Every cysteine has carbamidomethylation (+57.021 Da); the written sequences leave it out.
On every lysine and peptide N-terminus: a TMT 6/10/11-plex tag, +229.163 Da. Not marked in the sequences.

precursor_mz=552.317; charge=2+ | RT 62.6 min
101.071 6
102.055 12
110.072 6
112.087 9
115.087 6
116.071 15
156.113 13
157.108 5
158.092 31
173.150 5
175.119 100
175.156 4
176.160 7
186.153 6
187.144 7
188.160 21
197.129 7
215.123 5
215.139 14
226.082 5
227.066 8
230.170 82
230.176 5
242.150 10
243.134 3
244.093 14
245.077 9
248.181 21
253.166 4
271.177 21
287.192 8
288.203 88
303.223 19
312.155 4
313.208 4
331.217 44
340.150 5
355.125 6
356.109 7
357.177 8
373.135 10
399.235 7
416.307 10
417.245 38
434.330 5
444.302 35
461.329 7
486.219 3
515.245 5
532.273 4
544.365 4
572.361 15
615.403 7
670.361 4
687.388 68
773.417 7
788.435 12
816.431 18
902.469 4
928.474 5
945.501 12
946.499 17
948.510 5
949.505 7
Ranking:
  TIQDEIR: 0.99
Mods: only the fixed ones | Formula: C44[13C]4H83N12[15N]O16 | Calculated mass: 1102.6185 Da | Bonds covered: 6 of 6 | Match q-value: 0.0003 | Source protein: Coronin (coro, A0A0B4KEJ7) | Location: 466-472 | Residues the ladder does not order: none
Fragment annotation:
| m/z | ion |
|---|---|
| 101.071 | Q immonium |
| 102.055 | E immonium |
| 112.087 | R-NH3 immonium |
| 157.108 | y1-H2O |
| 158.092 | y1-NH3 |
| 175.119 | y1 |
| 215.139 | internal EI-CO |
| 227.066 | internal DE-H2O |
| 230.170 | whole tag |
| 242.150 | internal IQ |
| 243.134 | internal EI |
| 244.093 | internal QD |
| 245.077 | internal DE |
| 271.177 | y2-NH3 |
| 288.203 | y2 |
| 303.223 | a1 |
| 331.217 | b1 |
| 355.125 | internal QDE-H2O |
| 357.177 | internal IQD |
| 373.135 | internal QDE |
| 399.235 | y3-H2O |
| 416.307 | a2 |
| 417.245 | y3 |
| 444.302 | b2 |
| 486.219 | internal IQDE |
| 515.245 | y4-NH3 |
| 532.273 | y4 |
| 544.365 | a3 |
| 572.361 | b3 |
| 670.361 | b4-NH3 |
| 687.388 | b4 |
| 773.417 | y6 |
| 788.435 | a5 |
| 816.431 | b5 |

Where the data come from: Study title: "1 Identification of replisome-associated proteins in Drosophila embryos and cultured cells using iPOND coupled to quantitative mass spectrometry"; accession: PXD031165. Sample origin: Drosophila melanogaster. Sample conditions: material: whole embryos; time: 3-5 h after egg laying (post-MZT); extract: iPOND streptavidin pull-down of EdU-labelled nascent chromatin; multiplexed conditions: EdU pulse and thymidine chase replicates. The protein sample was treated with trypsin for digestion. The experiment used HCD for fragmentation.